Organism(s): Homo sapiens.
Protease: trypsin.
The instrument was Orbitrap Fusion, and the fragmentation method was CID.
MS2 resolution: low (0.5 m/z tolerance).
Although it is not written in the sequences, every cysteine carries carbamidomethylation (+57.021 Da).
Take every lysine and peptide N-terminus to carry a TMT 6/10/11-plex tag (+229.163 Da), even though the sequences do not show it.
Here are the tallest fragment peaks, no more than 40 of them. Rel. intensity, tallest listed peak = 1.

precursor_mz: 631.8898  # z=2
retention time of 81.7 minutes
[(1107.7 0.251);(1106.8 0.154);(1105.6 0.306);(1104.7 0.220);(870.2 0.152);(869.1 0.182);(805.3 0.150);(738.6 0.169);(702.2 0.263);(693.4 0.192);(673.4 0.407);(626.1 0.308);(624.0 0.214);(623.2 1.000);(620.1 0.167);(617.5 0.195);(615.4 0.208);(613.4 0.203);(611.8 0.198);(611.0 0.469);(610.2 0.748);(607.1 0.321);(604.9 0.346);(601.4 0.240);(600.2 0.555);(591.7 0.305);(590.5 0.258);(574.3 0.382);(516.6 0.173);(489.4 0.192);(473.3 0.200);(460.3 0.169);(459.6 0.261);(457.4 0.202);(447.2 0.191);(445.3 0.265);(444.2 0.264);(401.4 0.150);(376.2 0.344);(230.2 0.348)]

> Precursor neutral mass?
1261.765 Da, the result of (m/z minus 1.00728) times 2.

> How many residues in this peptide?
It has 7 residues.

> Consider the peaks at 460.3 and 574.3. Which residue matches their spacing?
It works out to 114.0, which fits asparagine (N) (residue mass 114.0).

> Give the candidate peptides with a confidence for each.
TENVTLK
Posterior probability: 95%
Alternatives: none found

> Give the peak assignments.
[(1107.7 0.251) unassigned;(1106.8 0.154) unassigned;(1105.6 0.306) unassigned;(1104.7 0.220) unassigned;(870.2 0.152) unassigned;(869.1 0.182) unassigned;(805.3 0.150) unassigned;(738.6 0.169) unassigned;(702.2 0.263) unassigned;(693.4 0.192) unassigned;(673.4 0.407) b4;(626.1 0.308) unassigned;(624.0 0.214) unassigned;(623.2 1.000) p-H2O^2;(620.1 0.167) unassigned;(617.5 0.195) unassigned;(615.4 0.208) unassigned;(613.4 0.203) unassigned;(611.8 0.198) unassigned;(611.0 0.469) unassigned;(610.2 0.748) unassigned;(607.1 0.321) unassigned;(604.9 0.346) unassigned;(601.4 0.240) unassigned;(600.2 0.555) unassigned;(591.7 0.305) unassigned;(590.5 0.258) y3;(574.3 0.382) b3;(516.6 0.173) unassigned;(489.4 0.192) y2;(473.3 0.200) unassigned;(460.3 0.169) b2;(459.6 0.261) unassigned;(457.4 0.202) unassigned;(447.2 0.191) unassigned;(445.3 0.265) unassigned;(444.2 0.264) unassigned;(401.4 0.150) unassigned;(376.2 0.344) y1;(230.2 0.348) unassigned]

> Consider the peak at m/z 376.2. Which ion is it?
The peak at m/z 376.2 comes from y1, that is, the last residue (K), charge 1+.

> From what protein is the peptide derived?
Tripartite motif-containing protein 5 (TRIM5, Q9C035), residues 257 to 263.

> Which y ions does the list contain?
y1, y2 and y3.